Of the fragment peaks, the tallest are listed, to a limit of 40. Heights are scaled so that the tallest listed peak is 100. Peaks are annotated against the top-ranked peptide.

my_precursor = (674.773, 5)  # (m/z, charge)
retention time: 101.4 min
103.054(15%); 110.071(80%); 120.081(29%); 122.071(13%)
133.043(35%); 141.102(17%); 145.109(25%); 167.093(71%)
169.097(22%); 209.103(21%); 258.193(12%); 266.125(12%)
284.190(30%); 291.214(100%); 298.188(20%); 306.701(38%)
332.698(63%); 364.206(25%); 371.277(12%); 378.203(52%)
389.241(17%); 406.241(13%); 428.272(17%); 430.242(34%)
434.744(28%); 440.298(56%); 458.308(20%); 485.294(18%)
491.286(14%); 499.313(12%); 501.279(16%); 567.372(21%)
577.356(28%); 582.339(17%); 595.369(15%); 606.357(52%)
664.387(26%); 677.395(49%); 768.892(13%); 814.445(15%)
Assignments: y1 (291.214); y2 (406.241); y4 (606.357); y5 (677.395); y6 (814.445); b1 (258.193); b2 (371.277); b3 (458.308); b4 (595.369); b4 2+ (298.188); b5 2+ (378.203); b6 2+ (434.744); b7 2+ (491.286); b3-H2O (440.298); b4-H2O (577.356); b9-H2O 2+ (582.339); a4 (567.372); internal PA-CO (141.102); internal PA (169.097); internal HA (209.103); internal AH(cam) (266.125); immonium H (110.071); immonium F (120.081); immonium C(cam) (133.043); cleaved tag (145.109)
Putative peptide: (itraq4)-LLSHC(cam)LLVTLAAH(cam)LPAEFTPAVHASLDK(itraq4) [25%] or (itraq4)-LLSHC(cam)LLVTLAAHLPAE(cam)FTPAVHASLDK(itraq4) [5%]
Same sequence; the site is what is uncertain.
Observed mass: 3368.829 Da

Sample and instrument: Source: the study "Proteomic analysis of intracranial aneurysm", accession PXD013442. Taxonomy: Homo sapiens. Digestion of the proteins employed trypsin. Instrument and fragmentation method: LTQ Orbitrap, HCD.